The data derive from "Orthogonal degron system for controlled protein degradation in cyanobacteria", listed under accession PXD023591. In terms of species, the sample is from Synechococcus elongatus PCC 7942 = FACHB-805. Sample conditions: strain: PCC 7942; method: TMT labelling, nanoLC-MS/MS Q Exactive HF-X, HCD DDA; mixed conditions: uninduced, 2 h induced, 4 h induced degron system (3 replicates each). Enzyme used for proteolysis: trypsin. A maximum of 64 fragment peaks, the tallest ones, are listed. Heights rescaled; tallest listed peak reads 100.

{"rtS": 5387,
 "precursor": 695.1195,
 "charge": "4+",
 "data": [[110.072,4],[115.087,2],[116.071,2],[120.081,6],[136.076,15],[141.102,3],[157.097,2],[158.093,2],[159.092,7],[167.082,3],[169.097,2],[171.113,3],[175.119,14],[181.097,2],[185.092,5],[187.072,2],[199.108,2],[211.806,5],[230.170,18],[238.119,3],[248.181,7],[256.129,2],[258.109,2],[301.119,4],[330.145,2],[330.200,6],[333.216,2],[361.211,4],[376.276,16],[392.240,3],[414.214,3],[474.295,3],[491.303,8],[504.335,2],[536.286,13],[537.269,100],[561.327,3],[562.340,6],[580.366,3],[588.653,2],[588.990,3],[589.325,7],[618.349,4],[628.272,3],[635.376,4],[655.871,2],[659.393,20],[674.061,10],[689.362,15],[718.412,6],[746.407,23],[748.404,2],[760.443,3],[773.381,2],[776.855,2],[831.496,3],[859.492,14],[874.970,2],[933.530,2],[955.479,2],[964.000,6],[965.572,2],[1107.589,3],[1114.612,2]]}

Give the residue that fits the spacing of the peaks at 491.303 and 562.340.
Between the peaks lies a gap of 71.037, matching alanine (A), for which the residue mass is 71.037.

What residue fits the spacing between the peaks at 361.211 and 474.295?
The two peaks differ by 113.084; this matches leucine or isoleucine (L/I), residue mass 113.084.

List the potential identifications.
(tmt)-MLSGQLPTGWADALPSYTPADK(tmt)
Match probability: 0.99

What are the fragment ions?
746.407 (b5), 659.393 (y4), 230.170 (intact tag), 376.276 (y1), 136.076 (immonium Y), 859.492 (b6), 491.303 (y2), 159.092 (immonium W), 562.340 (y3), 718.412 (a5), 330.200 (y4 2+), 618.349 (b4), 361.211 (b1), 561.327 (b3), 474.295 (b2), 1107.589 (y8), 760.443 (y5), 831.496 (a6), 628.272 (int(PTGWAD)), 238.119 (int(PTG-H2O)), 258.109 (int(ADA)), 1114.612 (b9), 333.216 (a1), 256.129 (int(PTG))

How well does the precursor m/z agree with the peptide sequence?
The calculated m/z equals 695.1201; accordingly, the error equals -0.8 ppm.

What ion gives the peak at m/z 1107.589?
The signal at m/z 1107.589 is annotated y8: the last 8 residues (PSYTPADK), charge 1+.

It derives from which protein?
Transketolase (Synpcc7942_0538, Q31QU9), residues 336 to 357.

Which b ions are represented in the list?
b1, b2, b3, b4, b5, b6 and b9.